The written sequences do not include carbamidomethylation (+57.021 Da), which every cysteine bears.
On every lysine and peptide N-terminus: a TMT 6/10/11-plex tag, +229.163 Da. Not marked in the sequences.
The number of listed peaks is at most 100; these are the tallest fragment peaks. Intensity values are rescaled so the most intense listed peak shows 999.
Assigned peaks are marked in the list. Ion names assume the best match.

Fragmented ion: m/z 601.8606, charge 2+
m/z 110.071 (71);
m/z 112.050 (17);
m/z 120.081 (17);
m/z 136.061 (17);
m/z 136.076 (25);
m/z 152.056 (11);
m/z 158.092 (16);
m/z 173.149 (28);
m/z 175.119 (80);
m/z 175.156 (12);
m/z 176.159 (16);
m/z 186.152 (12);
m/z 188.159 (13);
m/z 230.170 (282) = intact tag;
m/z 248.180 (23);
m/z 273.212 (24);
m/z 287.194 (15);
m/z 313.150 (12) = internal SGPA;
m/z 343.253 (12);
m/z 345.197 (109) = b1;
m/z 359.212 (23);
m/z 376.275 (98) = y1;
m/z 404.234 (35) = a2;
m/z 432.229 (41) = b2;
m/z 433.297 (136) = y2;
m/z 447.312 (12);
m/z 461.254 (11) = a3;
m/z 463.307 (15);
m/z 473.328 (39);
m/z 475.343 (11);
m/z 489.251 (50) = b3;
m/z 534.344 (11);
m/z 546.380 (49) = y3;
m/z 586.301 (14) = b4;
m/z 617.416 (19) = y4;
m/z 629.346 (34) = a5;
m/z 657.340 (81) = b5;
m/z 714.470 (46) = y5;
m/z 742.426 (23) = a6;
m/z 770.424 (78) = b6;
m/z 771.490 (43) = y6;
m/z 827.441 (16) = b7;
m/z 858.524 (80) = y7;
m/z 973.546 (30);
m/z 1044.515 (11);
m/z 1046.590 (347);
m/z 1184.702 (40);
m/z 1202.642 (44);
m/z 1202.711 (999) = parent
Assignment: DSGPAIGK (confidence 99%)
Modifications: only the fixed ones
Share of listed intensity explained: 69%
Bond coverage: 7 of 7
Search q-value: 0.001
Source protein: Zinc finger protein with KRAB and SCAN domains 1 (ZKSCAN1, P17029)
Location: 329-336

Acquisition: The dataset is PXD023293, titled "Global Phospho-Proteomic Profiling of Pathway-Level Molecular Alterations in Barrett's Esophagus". The sample was taken from Homo sapiens. Sample details: material: esophageal biopsy; multiplexed: Barrett's esophagus, paired adjacent normal and non-Barrett's control biopsies. Digestion protease: trypsin. Acquired on Q Exactive HF-X. Fragment m/z values are singly charged equivalents where a charge could be assigned, and as recorded otherwise.